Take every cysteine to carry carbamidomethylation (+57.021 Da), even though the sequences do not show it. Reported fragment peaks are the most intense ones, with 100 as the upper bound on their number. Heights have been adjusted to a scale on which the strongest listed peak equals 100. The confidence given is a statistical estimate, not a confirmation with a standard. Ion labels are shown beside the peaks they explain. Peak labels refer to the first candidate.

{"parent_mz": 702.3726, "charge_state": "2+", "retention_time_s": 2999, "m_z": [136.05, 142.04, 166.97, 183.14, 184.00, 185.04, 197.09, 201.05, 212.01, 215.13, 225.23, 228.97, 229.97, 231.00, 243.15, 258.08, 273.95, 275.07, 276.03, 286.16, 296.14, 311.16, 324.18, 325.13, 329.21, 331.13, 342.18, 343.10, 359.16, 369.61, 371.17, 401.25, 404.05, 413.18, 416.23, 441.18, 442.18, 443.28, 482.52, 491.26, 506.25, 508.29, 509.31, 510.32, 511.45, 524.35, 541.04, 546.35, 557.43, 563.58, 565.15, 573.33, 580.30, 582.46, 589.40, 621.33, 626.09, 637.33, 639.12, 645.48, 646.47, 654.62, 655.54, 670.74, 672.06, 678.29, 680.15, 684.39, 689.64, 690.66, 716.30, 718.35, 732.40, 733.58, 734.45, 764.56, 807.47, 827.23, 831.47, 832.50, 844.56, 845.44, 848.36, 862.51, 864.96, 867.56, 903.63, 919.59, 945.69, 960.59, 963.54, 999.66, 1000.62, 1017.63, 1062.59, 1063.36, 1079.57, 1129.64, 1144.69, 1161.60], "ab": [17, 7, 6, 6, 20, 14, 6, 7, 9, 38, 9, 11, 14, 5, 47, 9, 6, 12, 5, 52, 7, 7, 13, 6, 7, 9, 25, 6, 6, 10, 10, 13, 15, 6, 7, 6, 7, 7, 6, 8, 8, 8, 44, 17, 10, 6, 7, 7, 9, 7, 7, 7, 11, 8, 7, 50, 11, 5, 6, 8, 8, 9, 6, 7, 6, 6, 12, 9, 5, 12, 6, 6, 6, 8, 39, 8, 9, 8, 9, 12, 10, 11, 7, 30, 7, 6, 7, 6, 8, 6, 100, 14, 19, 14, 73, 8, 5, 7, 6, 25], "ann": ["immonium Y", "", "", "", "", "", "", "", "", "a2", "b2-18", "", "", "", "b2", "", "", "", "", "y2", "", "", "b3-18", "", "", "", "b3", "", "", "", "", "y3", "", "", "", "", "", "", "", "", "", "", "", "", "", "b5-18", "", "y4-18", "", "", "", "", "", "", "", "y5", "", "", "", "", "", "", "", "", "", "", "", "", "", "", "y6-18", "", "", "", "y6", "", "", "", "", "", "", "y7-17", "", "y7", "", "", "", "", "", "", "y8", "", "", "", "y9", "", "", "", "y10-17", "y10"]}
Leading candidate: ELVVTQLGYDTR[+10.0083]
Chance of being right: 99%
Chemical formula: C55[13C]6H100N12[15N]4O21 | Error: -1.8 ppm | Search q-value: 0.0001 | From protein: ATP-dependent 6-phosphofructokinase, platelet type (PFKP, Q01813) | Residues: 290-301 | Order not fixed by the main ion series: E1-L2, G8-Y9, T11-R12

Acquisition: The sample was prepared from Homo sapiens. Experimental condition: strain: HEK293 Flp-In T-REx; material: whole cell lysate; medium: SILAC DMEM high glucose with 10% dialyzed FBS; time: 72 h after siRNA transfection; silac mix: TRABD siRNA versus non-targeting siRNA. Digestion enzyme: trypsin. Spectra were recorded on Orbitrap Ascend using HCD fragmentation. Low-resolution MS/MS; allow 0.5 m/z on fragment masses.